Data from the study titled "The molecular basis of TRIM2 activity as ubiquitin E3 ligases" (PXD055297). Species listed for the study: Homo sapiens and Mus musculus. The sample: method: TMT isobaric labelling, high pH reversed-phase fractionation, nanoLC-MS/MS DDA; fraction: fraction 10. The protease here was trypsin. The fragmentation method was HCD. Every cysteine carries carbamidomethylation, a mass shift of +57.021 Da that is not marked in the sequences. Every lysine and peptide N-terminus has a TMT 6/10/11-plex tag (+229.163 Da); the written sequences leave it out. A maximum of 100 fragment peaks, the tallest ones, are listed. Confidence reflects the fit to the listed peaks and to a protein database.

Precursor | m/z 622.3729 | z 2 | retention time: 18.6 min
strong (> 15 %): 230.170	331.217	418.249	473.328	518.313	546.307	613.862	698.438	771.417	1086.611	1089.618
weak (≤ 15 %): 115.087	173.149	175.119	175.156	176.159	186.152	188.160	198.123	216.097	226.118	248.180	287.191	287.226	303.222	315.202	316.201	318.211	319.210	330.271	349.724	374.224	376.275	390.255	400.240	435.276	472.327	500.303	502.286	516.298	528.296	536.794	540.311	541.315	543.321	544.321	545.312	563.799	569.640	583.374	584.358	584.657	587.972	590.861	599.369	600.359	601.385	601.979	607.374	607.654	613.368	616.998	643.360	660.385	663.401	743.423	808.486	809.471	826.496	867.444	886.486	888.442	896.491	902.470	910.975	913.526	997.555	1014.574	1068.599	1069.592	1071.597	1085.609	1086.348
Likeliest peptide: TSQPQPK
Probability correct: 0.99
Modifications: only the fixed ones; Formula: C49[13C]8H96N12[15N]2O16; Cleavages seen: 6 of 6; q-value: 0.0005; Residues whose order the peaks leave open: none
Peak assignments: 198.123: int(QP-CO), 216.097: int(SQ), 226.118: int(QP), 230.170: tag ion, 303.222: a1, 331.217: b1, 349.724: y4^2, 376.275: y1, 390.255: a2, 400.240: b2-H2O, 418.249: b2, 473.328: y2, 518.313: a3, 528.296: b3-H2O, 546.307: b3, 583.374: y3-H2O, 584.358: y3-NH3, 601.385: y3, 613.368: precursor-H2O^2, 613.862: precursor-NH3^2, 643.360: b4, 698.438: y4, 743.423: a5, 771.417: b5, 809.471: y5-NH3, 826.496: y5, 913.526: y6